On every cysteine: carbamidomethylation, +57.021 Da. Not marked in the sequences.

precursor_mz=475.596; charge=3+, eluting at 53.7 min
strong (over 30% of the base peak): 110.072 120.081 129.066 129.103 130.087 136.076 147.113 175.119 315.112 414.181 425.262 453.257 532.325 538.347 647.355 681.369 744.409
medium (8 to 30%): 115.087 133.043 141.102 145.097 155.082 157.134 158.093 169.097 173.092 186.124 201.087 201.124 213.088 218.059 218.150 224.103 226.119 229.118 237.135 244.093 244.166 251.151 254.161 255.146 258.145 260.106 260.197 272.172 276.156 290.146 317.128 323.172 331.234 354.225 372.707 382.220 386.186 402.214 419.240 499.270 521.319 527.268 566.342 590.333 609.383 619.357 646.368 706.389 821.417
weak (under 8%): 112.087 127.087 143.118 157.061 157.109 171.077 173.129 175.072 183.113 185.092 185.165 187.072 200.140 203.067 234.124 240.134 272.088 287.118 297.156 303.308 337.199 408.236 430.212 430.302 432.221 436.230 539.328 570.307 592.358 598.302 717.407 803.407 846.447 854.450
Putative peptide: RPGAALDPGCVIAK
Estimated confidence: 0.99
Also possible: none close
Modifications: only the fixed ones | Monoisotopic mass: 1423.7606 Da | Bonds covered: 11 of 13 | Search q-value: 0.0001 | Precursor neutral mass: 1423.766 Da
Labelled peaks: imm. R-NH3 = 112.087; y1-H2O = 129.103; y1-NH3 = 130.087; imm. C(cam) = 133.043; y1 = 147.113; y2-H2O = 200.140; y2-NH3 = 201.124; y2 = 218.150; internal-PGA = 226.119; b2-NH3 = 237.135; b2 = 254.161; internal-PGAA = 297.156; internal-PGC = 315.112; internal-GCV = 317.128; y3 = 331.234; a4 = 354.225; y7 2+ = 372.707; b4 = 382.220; internal-PGCV = 414.181; a5 = 425.262; internal-GCVI = 430.212; y4 = 430.302; b5-NH3 = 436.230; b5 = 453.257; internal-PGCVI = 527.268; a6 = 538.347; b6 = 566.342; y5 = 590.333; internal-PGCVIA = 598.302; y6 = 647.355; b7 = 681.369; y7 = 744.409

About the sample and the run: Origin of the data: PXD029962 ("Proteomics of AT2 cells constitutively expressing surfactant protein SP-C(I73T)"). Source species: Mus musculus. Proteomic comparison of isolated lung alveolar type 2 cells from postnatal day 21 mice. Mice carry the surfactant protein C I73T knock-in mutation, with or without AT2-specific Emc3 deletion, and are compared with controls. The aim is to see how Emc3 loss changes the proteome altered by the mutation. Sample conditions: strain: C57BL/6J; material: isolated lung alveolar type 2 cells; genotype: Sftpc I73T knock-in (I73T/CreERT). The digestion used trypsin. These are HCD spectra acquired on Q Exactive HF.